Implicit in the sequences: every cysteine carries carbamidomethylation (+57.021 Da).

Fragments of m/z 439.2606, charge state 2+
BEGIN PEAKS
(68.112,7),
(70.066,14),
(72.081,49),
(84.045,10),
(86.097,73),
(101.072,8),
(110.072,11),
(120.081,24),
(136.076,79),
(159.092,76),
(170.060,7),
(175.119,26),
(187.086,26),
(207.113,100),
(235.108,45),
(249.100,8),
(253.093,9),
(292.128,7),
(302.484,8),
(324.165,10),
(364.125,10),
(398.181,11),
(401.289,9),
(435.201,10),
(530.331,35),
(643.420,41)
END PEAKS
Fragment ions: 175.119 -> y(1)+ +R, 401.289 -> y(3)+ +LI, 530.331 -> y(4)+ +E, 643.420 -> y(5)+ +L, 235.108 -> b(2)+ +AY, 207.113 -> a(2)+, 84.045 -> imm E-H2O, 86.097 -> imm L/I, 136.076 -> imm Y
Hits:
#1 AYLELIR	more likely than not
#2 AYIEILR	less likely
Mass alone cannot separate the I and L versions.
Precursor neutral mass: 876.507 Da

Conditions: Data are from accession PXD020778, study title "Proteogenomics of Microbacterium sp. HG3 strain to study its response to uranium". The sample material stems from Microbacterium sp. Sample conditions: strain: HG3. The proteins had been digested by trypsin. These spectra were measured on Q Exactive HF.